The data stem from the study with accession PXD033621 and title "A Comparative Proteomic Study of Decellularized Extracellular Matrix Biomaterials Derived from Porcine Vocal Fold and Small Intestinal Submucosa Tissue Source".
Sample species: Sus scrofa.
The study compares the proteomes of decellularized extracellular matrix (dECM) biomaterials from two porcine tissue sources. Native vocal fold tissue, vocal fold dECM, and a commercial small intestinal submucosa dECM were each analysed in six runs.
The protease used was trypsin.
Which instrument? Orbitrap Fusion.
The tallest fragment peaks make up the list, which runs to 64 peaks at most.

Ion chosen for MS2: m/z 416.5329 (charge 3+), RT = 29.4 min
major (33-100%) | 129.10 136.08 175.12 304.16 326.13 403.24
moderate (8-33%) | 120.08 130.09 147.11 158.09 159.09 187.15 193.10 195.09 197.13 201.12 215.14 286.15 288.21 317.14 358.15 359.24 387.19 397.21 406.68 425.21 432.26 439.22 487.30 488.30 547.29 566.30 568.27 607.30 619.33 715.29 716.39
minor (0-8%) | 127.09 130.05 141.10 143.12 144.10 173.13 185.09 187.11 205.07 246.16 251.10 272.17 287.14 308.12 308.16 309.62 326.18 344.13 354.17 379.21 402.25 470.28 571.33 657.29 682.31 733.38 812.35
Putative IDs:
1) GHMLENYVER (near certain)
Modifications: none; Elemental formula: C53H82N16O17S; Explained intensity: 40%; Backbone bonds with an ion: 8 of 9; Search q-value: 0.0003; Order not shown by the fragments: G1-H2
Marked peaks:
136.08: Y immonium
158.09: y(1)-NH3
175.12: y(1)
195.09: b(2)
286.15: y(2)-H2O
287.14: y(2)-NH3
304.16: y(2)
308.12: b(3)-H2O
308.16: y(7) 3+
326.13: b(3)
403.24: y(3)
439.22: b(4)
566.30: y(4)
568.27: b(5)
682.31: b(6)